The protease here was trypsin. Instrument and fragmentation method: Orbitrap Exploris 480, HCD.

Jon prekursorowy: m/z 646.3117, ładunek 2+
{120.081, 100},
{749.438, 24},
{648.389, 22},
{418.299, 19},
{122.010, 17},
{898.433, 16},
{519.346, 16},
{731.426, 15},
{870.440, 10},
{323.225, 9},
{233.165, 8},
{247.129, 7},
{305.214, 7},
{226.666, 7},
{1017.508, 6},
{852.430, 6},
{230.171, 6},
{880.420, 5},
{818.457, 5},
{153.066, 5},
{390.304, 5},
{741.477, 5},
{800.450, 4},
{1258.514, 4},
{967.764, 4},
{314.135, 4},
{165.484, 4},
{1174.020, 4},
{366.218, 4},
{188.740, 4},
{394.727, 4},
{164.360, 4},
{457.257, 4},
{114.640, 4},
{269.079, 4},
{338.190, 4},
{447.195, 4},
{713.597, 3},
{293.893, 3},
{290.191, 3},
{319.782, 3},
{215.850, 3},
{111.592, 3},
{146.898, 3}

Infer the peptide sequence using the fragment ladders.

The precursor at m/z 646.3117 with charge 2+ has a neutral mass of 1290.609 Da.

b ions in order from the N-terminus, measured from a proton (1.007):
b1 418.299: +417.292 = L/I with the terminal +304.21
b2 519.346: +101.047 = T
b3 648.389: +129.043 = E
b4 749.438: +101.049 = T
b5 898.433: +148.995 = C(+45.99)
Taking water and the last b ion from MH+ leaves 375.17 = a gap (residues unknown)

Partial sequence: (+304.21)-LTETC(+45.99)[375.17 Da]. Leu and Ile weigh the same, so both are written L.

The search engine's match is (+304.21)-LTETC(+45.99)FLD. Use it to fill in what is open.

375.17 Da is FLD, whose residues add up to 375.179.
Calculated mass 1290.616 Da; observed 1290.609 Da.

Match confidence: 99%
What each peak is: 120.081 (imm(F)) | 247.129 (y(2)) | 305.214 (intact tag) | 390.304 (a(1)) | 418.299 (b(1)) | 519.346 (b(2)) | 648.389 (b(3)) | 731.426 (b(4)-18) | 749.438 (b(4)) | 870.440 (a(5)) | 880.420 (b(5)-18) | 898.433 (b(5))